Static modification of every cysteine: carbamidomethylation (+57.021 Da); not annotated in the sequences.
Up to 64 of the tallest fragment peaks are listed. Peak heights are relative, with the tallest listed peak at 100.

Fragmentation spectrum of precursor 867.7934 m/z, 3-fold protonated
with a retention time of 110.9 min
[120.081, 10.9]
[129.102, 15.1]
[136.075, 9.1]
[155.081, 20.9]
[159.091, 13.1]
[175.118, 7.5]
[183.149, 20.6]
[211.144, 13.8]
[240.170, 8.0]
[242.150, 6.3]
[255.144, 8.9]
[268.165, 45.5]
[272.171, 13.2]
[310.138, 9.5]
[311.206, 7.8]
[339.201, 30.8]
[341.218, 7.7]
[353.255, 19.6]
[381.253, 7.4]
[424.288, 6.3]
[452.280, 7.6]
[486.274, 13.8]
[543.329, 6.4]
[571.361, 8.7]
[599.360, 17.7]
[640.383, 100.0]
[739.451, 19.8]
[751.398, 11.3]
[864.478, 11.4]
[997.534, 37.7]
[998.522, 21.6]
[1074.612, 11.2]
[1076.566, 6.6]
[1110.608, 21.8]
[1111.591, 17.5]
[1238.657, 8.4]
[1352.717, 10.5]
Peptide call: LPGLAFLYMDKNQLEEVPSALPR
How sure: confident, 99%
Modified residues: none; Cleavages seen: 14 of 22; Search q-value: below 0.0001; Precursor neutral mass: 2600.358 Da
Peak assignments: Imm-F (120.08) | Imm-Y (136.08) | internal-PG (155.08) | y1 (175.12) | a2 (183.15) | b2 (211.14) | a3 (240.17) | internal-QL (242.15) | y2-NH3 (255.14) | b3 (268.17) | y2 (272.17) | internal-PGLA (339.20) | a4 (353.26) | b4 (381.25) | b5 (452.28) | internal-PGLAF (486.27) | y5 (543.33) | a6 (571.36) | b6 (599.36) | y6 (640.38) | y7 (739.45) | y9 (997.53) | y10 (1110.61) | y11 (1238.66) | y12 (1352.72)

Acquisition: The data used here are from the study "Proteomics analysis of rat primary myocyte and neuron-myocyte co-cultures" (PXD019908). The sample originates from Rattus norvegicus. Enzyme used for proteolysis: trypsin. Tandem mass spectra were obtained on Q Exactive.